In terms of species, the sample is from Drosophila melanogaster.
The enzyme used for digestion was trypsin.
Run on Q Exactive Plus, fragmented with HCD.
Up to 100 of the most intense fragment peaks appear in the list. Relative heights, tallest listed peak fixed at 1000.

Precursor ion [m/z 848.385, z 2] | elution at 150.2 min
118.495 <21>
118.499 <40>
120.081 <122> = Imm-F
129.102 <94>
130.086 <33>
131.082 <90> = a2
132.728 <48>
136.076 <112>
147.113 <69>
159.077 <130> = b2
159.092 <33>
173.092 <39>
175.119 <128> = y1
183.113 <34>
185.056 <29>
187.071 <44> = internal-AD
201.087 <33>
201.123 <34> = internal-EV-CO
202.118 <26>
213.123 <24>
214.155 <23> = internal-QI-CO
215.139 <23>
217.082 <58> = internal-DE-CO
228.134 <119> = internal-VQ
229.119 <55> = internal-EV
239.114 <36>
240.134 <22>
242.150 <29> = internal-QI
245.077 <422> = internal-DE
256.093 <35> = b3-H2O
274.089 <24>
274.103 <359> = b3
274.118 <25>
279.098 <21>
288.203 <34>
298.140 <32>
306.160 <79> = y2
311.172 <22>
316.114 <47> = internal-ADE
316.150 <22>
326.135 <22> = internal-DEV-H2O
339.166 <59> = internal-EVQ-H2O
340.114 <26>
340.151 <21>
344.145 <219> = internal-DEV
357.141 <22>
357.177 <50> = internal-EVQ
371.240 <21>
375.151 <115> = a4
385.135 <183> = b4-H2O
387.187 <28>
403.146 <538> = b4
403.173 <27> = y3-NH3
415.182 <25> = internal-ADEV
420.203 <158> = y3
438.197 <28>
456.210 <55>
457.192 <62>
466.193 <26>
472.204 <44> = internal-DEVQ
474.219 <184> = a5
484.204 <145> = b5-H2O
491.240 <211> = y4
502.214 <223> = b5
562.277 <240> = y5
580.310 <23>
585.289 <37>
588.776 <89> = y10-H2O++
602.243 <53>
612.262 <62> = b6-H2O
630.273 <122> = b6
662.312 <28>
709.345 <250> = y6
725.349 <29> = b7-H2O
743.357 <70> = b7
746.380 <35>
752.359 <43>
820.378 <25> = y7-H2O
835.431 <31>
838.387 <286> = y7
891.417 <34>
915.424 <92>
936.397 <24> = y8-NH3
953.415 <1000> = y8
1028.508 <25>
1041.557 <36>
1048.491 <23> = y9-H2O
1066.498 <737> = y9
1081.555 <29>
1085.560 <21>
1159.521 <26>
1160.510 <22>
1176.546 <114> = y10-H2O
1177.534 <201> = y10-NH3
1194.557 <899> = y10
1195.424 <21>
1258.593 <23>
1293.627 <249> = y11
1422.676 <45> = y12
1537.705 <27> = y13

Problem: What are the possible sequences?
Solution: SADEVQIDEFAANMR (very strong, 99%)

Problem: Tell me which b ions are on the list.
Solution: b2, b3, b4, b5, b6 and b7.

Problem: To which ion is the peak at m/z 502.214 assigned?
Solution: You are looking at b5 at m/z 502.214, which corresponds to the first 5 residues (SADEV), charge 1+.

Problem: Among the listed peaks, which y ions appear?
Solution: y1, y2, y3, y4, y5, y6, y7, y8, y9, y10, y11, y12 and y13.